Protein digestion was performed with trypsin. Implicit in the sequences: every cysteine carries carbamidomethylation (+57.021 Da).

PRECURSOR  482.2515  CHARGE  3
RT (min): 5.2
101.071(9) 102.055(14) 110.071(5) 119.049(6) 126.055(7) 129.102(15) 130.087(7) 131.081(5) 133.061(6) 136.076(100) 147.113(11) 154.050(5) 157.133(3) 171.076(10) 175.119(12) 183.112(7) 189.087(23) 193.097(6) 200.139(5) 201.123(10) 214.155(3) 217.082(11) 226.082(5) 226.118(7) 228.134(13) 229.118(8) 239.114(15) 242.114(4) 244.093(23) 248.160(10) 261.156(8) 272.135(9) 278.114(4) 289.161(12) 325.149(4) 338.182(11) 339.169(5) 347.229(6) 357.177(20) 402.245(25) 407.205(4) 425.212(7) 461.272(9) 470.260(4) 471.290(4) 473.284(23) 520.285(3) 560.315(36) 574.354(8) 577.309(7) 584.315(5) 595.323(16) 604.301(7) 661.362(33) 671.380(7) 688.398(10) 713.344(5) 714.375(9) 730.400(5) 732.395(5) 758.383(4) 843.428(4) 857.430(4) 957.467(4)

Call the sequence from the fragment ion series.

The precursor, m/z 482.2515 with charge state 3+, has neutral mass 1443.733 Da.

y series | from C-terminus | start H2O + H+ (19.018):
y1 175.119: +156.101 = R
y2 289.161: +114.042 = N
y3 402.245: +113.084 = L/I
y4 473.284: +71.039 = A
y5 560.315: +87.031 = S
y6 661.362: +101.047 = T
y7 732.395: +71.033 = A
Remaining mass between the last y ion and MH+: 712.34 = an unresolved gap

b series, read from the N-terminus, starting from a proton (1.007):
b2 229.118: +228.111 = a gap (could be D + L/I, or E + V, or M + P, in either order)
b3 357.177: +128.059 = Q
b4 470.260: +113.083 = L/I
b6 713.344: +243.084 = a gap (could be D + Q, or E + N, or G + W, in either order)

Result: [228.111 Da]QL[243.084 Da]ATSALNR, incomplete where a mass is shown. I and L are not distinguished.

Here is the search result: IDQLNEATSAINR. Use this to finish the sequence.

Gap 228.111 -> ID (228.111)
Gap 243.084 -> NE (243.086)
Its calculated mass is 1443.732 Da, and the precursor gives 1443.733.

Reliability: high
Annotation: Imm-Q (101.07), Imm-E (102.06), y1 (175.12), a2 (201.12), b2 (229.12), y2-NH3 (272.14), y2 (289.16), b3-H2O (339.17), b3 (357.18), y3 (402.25), b4 (470.26), y4 (473.28), y5 (560.32), y6 (661.36), b6 (713.34), y7 (732.40), y8-H2O (843.43), y9-H2O (957.47)
Probable second peptide in the scan: THVSLGYNLNVTK, 3+, precursor 482.60. Ions: y1 (147.11), b2 (239.11), y2 (248.16), b3 (338.18), y3 (347.23), b4 (425.21), y4 (461.27), y5 (574.35), b6 (595.32), y6 (688.40), b7 (758.38)